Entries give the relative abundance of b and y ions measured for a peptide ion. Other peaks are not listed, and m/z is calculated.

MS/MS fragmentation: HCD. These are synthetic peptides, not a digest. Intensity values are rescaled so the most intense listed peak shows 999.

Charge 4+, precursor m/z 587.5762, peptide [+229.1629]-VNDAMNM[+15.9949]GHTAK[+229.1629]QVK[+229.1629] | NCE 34
566.88	999 [y6++]
516.35	428 [y5++]
558.31	428 [b3]
629.35	428 [b4]
663.92	428 [y8++]
376.28	285 [y1]
635.41	285 [y7++]
760.39	214 [b5]
423.94	143 [y7+++]
480.83	143 [y4++]
874.43	143 [b6]
443.28	71 [b2]
475.34	71 [y2]
491.96	71 [y9+++]
529.97	71 [y10+++]
582.30	71 [b12+++]
597.33	71 [y12+++]
603.40	71 [y3]
608.28	71 [b9++]

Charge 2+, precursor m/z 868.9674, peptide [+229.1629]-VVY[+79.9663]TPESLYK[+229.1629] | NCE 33
329.24	999 [b1]
965.55	629 [y6]
376.28	569 [y1]
428.31	470 [b2]
772.38	420 [b4]
539.34	390 [y2]
739.46	360 [y4]
671.34	330 [b3]
1408.70	220 [y9]
1066.60	170 [y7]
998.48	160 [b6]
1309.63	160 [y8]
652.42	150 [y3]
1361.66	70 [b9]
1085.51	40 [b7]
1198.60	30 [b8]
483.28	20 [y6++]
533.80	10 [y7++]

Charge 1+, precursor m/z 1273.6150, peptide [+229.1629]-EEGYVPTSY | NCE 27
807.41	999 [b5]
708.34	380 [b4]
488.26	60 [b2]
467.21	40 [y4]
1005.51	40 [b7]
1092.54	40 [b8]
545.28	30 [b3]
359.21	20 [b1]
566.28	10 [y5]
904.46	10 [b6]

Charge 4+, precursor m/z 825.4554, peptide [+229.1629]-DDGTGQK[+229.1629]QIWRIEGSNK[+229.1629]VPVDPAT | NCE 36
288.16	999 [y3]
460.22	959 [b2]
1004.56	719 [b21+++]
900.84	519 [b18+++]
644.85	470 [b8++]
701.39	450 [b9++]
867.82	440 [b17+++]
345.20	390 [b1]
662.70	390 [b13+++]
580.82	280 [b7++]
403.18	240 [y4]
581.99	240 [b11+++]
947.20	210 [y22+++]
599.30	200 [y6]
778.43	200 [y13++]
120.07	160 [y1]
191.10	140 [y2]
618.29	120 [b4]
794.43	120 [b10++]
966.21	120 [b20+++]
1122.59	110 [b16++]
928.19	100 [y21+++]
993.54	80 [b13++]
675.31	70 [b5]
517.25	60 [b3]
748.73	60 [b16+++]
933.19	60 [b19+++]
985.54	60 [y23+++]
872.48	50 [b11++]
1256.70	50 [y10]
681.71	40 [b14+++]
619.68	30 [b12+++]
698.37	30 [y7]
832.82	30 [y18+++]
856.48	30 [y14++]

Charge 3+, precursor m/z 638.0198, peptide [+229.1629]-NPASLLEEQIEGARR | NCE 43
344.21	999 [b1]
599.34	959 [b4]
175.12	799 [y1]
712.42	589 [b5]
512.30	559 [b3]
825.50	200 [b6]
230.14	140 [y4++]
954.55	130 [b7]
459.28	120 [y4]
441.27	110 [b2]
351.21	80 [y6++]
588.32	80 [y5]
701.41	60 [y6]
829.46	50 [y7]
1083.59	50 [b8]
294.66	40 [y5++]
402.26	40 [y3]
415.24	40 [y7++]
784.92	40 [y14++]
869.47	40 [b14++]
958.51	40 [y8]
479.76	30 [y8++]
600.82	30 [y10++]
657.36	30 [y11++]
1087.55	30 [y9]
1200.63	30 [y10]

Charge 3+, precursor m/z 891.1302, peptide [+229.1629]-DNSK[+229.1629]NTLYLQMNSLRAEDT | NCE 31
697.89	999 [b8++]
616.36	817 [b7++]
818.46	605 [b10++]
754.43	590 [b9++]
559.81	469 [b6++]
1164.53	287 [y10]
345.20	212 [b1]
1036.47	197 [y9]
905.43	182 [y8]
509.29	166 [b5++]
1277.62	166 [y11]
1440.68	151 [y12]
883.98	136 [b11++]
1164.10	136 [y18++]
941.00	121 [b12++]
452.27	91 [b4++]
984.52	91 [b13++]
591.27	76 [y5]
791.39	76 [y7]
1107.08	45 [y17++]
1553.76	45 [y13]
120.07	30 [y1]
235.09	30 [y2]
459.24	30 [b2]
1041.06	30 [b14++]
1063.56	30 [y16++]
1231.70	30 [b7]

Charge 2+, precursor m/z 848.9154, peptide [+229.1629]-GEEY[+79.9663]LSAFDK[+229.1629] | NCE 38
376.28	999 [y1]
545.28	290 [b3]
416.23	260 [b2]
788.31	180 [b4]
796.44	180 [y5]
287.19	170 [b1]
491.30	170 [y2]
638.37	150 [y3]
901.39	120 [b5]
1321.56	110 [b9]
709.41	100 [y4]
909.52	70 [y6]
988.42	60 [b6]
1059.46	50 [b7]
1206.53	40 [b8]
1152.55	20 [y7]

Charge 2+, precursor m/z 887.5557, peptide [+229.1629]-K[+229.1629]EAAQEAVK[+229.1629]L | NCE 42
489.36	999 [y2]
587.43	929 [b1]
1115.65	899 [b6]
716.47	829 [b2]
1186.68	689 [b7]
787.51	559 [b3]
986.60	519 [b5]
1187.68	519 [y9]
858.54	500 [b4]
588.43	480 [y3]
1285.75	450 [b8]
659.47	410 [y4]
558.33	380 [b6++]
822.01	370 [b9++]
788.51	330 [y5]
987.60	270 [y7]
593.85	260 [b7++]
1058.64	210 [y8]
916.57	200 [y6]
493.81	180 [b5++]
594.35	110 [y9++]

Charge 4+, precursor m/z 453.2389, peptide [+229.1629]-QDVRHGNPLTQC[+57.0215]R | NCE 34
518.78	999 [b7++]
564.26	420 [y4]
473.26	230 [b2]
346.19	140 [b7+++]
463.21	80 [y3]
378.54	40 [b8+++]
461.76	40 [b6++]
175.12	30 [y1]
335.15	30 [y2]
677.34	30 [y5]
387.70	20 [y6++]
567.30	20 [b8++]
623.85	20 [b9++]
433.25	10 [b5++]
774.39	10 [y6]

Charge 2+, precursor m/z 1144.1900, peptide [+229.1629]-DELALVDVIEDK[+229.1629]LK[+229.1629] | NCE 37
658.36	999 [b4]
771.45	899 [b5]
846.62	819 [y3]
474.24	739 [b2]
587.32	699 [b3]
985.54	619 [b7]
870.51	480 [b6]
376.28	390 [y1]
345.20	320 [b1]
1302.84	270 [y7]
1084.61	260 [b8]
1090.69	250 [y5]
1417.87	240 [y8]
961.64	220 [y4]
1203.77	220 [y6]
651.92	210 [y7++]
489.36	190 [y2]
1516.94	170 [y9]
900.01	130 [b12++]
956.56	100 [b13++]
1441.76	100 [b11]
1197.69	80 [b9]
1630.02	80 [y10]
972.10	70 [y13++]
758.97	60 [y9++]
815.51	40 [y10++]